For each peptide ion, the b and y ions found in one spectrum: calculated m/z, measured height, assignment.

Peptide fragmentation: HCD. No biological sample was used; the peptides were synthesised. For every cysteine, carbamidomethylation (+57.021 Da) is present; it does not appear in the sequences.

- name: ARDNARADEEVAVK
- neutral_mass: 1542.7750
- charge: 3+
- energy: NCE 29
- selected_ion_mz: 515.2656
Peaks
147.113 (21.0) [y_1]
228.146 (1.0) [b_2]
246.181 (7.0) [y_2]
317.218 (3.0) [y_3]
342.680 (2.0) [b_6^2]
343.172 (4.0) [b_3]
416.287 (2.0) [y_4]
435.712 (10.0) [b_8^2]
500.234 (4.0) [b_9^2]
564.755 (26.0) [b_10^2]
601.312 (2.0) [y_11^2]
614.289 (26.0) [b_11^2]
649.808 (100.0) [b_12^2]
658.826 (5.0) [y_12^2]
674.372 (2.0) [y_6]
699.342 (53.0) [b_13^2]
789.399 (1.0) [y_7]

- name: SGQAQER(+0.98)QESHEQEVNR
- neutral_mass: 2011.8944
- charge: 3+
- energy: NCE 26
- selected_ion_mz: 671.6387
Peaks
145.061 (15.0) [b_2]
175.119 (2.0) [y_1]
273.119 (59.0) [b_3]
289.162 (3.0) [y_2]
344.156 (38.0) [b_4]
388.230 (5.0) [y_3]
456.220 (6.0) [y_7^2]
472.215 (13.0) [b_5]
499.736 (19.0) [y_8^2]
517.273 (5.0) [y_4]
564.257 (16.0) [y_9^2]
601.258 (8.0) [b_6]
620.271 (7.0) [b_11^2]
628.287 (39.0) [y_10^2]
645.331 (8.0) [y_5]
706.829 (32.0) [y_11^2]
758.343 (2.0) [b_7]
771.351 (62.0) [y_12^2]
774.374 (6.0) [y_6]
835.380 (60.0) [y_13^2]
862.877 (31.0) [b_15^2]
870.898 (100.0) [y_14^2]
911.433 (2.0) [y_7]
934.928 (5.0) [y_15^2]
998.465 (4.0) [y_8]
1127.508 (2.0) [y_9]
1255.566 (2.0) [y_10]

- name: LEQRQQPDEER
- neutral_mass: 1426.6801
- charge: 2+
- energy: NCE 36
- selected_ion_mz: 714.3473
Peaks
175.119 (51.0) [y_1]
243.134 (9.0) [b_2]
304.162 (68.0) [y_2]
371.193 (3.0) [b_3]
433.204 (64.0) [y_3]
527.294 (16.0) [b_4]
529.255 (4.0) [y_8^2]
548.231 (3.0) [y_4]
593.284 (100.0) [y_9^2]
645.284 (44.0) [y_5]
655.352 (9.0) [b_5]
657.805 (3.0) [y_10^2]
773.342 (15.0) [y_6]
783.411 (24.0) [b_6]
901.401 (21.0) [y_7]
995.490 (63.0) [b_8]
1124.533 (29.0) [b_9]
1253.576 (17.0) [b_10]

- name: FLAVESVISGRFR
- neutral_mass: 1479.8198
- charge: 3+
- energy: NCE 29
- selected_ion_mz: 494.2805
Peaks
261.160 (8.0) [b_2]
332.197 (3.0) [b_3]
461.267 (6.0) [y_8^2]
525.788 (12.0) [y_9^2]
575.322 (18.0) [y_10^2]
610.841 (100.0) [y_11^2]
667.383 (14.0) [y_12^2]

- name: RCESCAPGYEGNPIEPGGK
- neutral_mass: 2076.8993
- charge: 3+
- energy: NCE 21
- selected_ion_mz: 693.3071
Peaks
349.198 (6.0) [y_7^2]
358.208 (20.0) [y_4]
382.644 (1.0) [b_6^2]
406.219 (2.0) [y_8^2]
459.681 (3.0) [b_8^2]
487.251 (4.0) [y_5]
541.213 (7.0) [b_9^2]
605.734 (7.0) [b_10^2]
634.245 (4.0) [b_11^2]
657.820 (15.0) [y_13^2]
691.267 (7.0) [b_12^2]
693.338 (100.0) [y_14^2]
697.388 (14.0) [y_7]
764.281 (18.0) [b_6]
796.335 (1.0) [b_14^2]
860.856 (15.0) [b_15^2]
868.452 (6.0) [y_9]
918.356 (2.0) [b_8]
997.495 (3.0) [y_10]
1081.419 (3.0) [b_9]
1210.462 (1.0) [b_10]
1381.526 (3.0) [b_12]

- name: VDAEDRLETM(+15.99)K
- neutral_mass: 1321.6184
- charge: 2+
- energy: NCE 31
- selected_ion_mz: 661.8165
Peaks
147.113 (31.0) [y_1]
215.103 (41.0) [b_2]
286.140 (13.0) [b_3]
294.148 (18.0) [y_2]
395.196 (22.0) [y_3]
397.215 (3.0) [y_6^2]
415.182 (3.0) [b_4]
454.729 (9.0) [y_7^2]
519.250 (3.0) [y_8^2]
524.238 (2.0) [y_4]
530.209 (8.0) [b_5]
554.769 (100.0) [y_9^2]
612.282 (37.0) [y_10^2]
637.323 (2.0) [y_5]
686.310 (11.0) [b_6]
793.424 (11.0) [y_6]
799.394 (9.0) [b_7]
908.451 (12.0) [y_7]
928.437 (48.0) [b_8]
1029.485 (31.0) [b_9]
1037.493 (10.0) [y_8]
1108.530 (19.0) [y_9]
1176.520 (18.0) [b_10]
1223.557 (12.0) [y_10]

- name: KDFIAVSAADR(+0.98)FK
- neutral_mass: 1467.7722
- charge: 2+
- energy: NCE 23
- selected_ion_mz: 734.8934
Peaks
147.113 (14.0) [y_1]
244.129 (37.0) [b_2]
294.181 (39.0) [y_2]
391.198 (21.0) [b_3]
451.266 (32.0) [y_3]
504.282 (61.0) [b_4]
566.293 (10.0) [y_4]
575.319 (44.0) [b_5]
637.330 (15.0) [y_5]
674.387 (86.0) [b_6]
708.367 (26.0) [y_6]
761.419 (22.0) [b_7]
795.400 (100.0) [y_7]
832.456 (17.0) [b_8]
894.468 (59.0) [y_8]
903.493 (11.0) [b_9]
965.505 (95.0) [y_9]
1018.520 (27.0) [b_10]
1078.589 (19.0) [y_10]
1175.605 (2.0) [b_11]
1225.658 (26.0) [y_11]
1322.674 (7.0) [b_12]
1340.684 (33.0) [y_12]

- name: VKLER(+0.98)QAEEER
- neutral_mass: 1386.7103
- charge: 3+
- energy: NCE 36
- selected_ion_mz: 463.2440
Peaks
175.119 (68.0) [y_1]
228.171 (21.0) [b_2]
304.162 (80.0) [y_2]
314.195 (12.0) [b_5^2]
341.255 (8.0) [b_3]
433.204 (78.0) [y_3]
459.717 (2.0) [y_7^2]
470.297 (10.0) [b_4]
524.239 (1.0) [y_8^2]
562.247 (93.0) [y_4]
580.781 (10.0) [y_9^2]
627.382 (11.0) [b_5]
633.284 (100.0) [y_5]
644.828 (6.0) [y_10^2]
761.342 (20.0) [y_6]

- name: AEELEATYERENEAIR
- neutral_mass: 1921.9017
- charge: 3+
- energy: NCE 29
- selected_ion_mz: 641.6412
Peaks
175.119 (4.0) [y_1]
201.087 (44.0) [b_2]
330.130 (21.0) [b_3]
359.240 (2.0) [y_3]
443.214 (4.0) [b_4]
444.238 (5.0) [y_7^2]
508.760 (4.0) [y_8^2]
572.256 (2.0) [b_5]
590.291 (14.0) [y_9^2]
602.326 (2.0) [y_5]
640.815 (26.0) [y_10^2]
676.334 (60.0) [y_11^2]
740.855 (81.0) [y_12^2]
797.397 (59.0) [y_13^2]
861.918 (100.0) [y_14^2]
926.440 (6.0) [y_15^2]

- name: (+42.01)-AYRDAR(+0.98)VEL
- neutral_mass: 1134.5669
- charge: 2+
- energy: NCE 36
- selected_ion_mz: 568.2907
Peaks
132.102 (80.0) [y_1]
261.145 (7.0) [y_2]
433.219 (21.0) [b_3]
548.246 (34.0) [b_4]
619.283 (68.0) [b_5]
776.369 (100.0) [b_6]
875.437 (24.0) [b_7]
1004.480 (11.0) [b_8]

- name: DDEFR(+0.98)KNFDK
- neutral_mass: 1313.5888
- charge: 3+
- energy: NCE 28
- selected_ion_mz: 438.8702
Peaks
147.113 (42.0) [y_1]
231.061 (39.0) [b_2]
262.140 (17.0) [y_2]
360.104 (6.0) [b_3]
404.719 (8.0) [y_6^2]
409.208 (28.0) [y_3]
453.701 (9.0) [b_7^2]
478.253 (69.0) [y_7^2]
527.235 (17.0) [b_8^2]
542.775 (100.0) [y_8^2]
584.749 (19.0) [b_9^2]
600.288 (67.0) [y_9^2]
906.395 (2.0) [b_7]
1053.464 (7.0) [b_8]

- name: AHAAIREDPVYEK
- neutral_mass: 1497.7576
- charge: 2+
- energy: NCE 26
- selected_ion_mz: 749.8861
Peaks
147.113 (8.0) [y_1]
209.103 (8.0) [b_2]
276.155 (8.0) [y_2]
280.140 (7.0) [b_3]
439.219 (20.0) [y_3]
530.780 (8.0) [b_10^2]
612.312 (8.0) [b_11^2]
635.340 (91.0) [y_5]
676.833 (22.0) [b_12^2]
714.367 (37.0) [y_12^2]
864.432 (100.0) [b_8]
1060.553 (7.0) [b_10]
1223.617 (22.0) [b_11]
1290.669 (7.0) [y_11]
1352.659 (7.0) [b_12]

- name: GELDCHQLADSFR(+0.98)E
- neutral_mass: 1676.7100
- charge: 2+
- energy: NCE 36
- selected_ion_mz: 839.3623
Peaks
148.060 (37.0) [y_1]
187.071 (41.0) [b_2]
305.146 (17.0) [y_2]
477.211 (7.0) [b_8^2]
539.246 (5.0) [y_4]
570.243 (7.0) [b_10^2]
654.273 (28.0) [y_5]
712.272 (32.0) [b_6]
725.310 (23.0) [y_6]
838.394 (6.0) [y_7]
840.331 (100.0) [b_7]
953.415 (76.0) [b_8]
1024.452 (49.0) [b_9]
1139.479 (38.0) [b_10]
1226.511 (38.0) [b_11]
1373.579 (16.0) [b_12]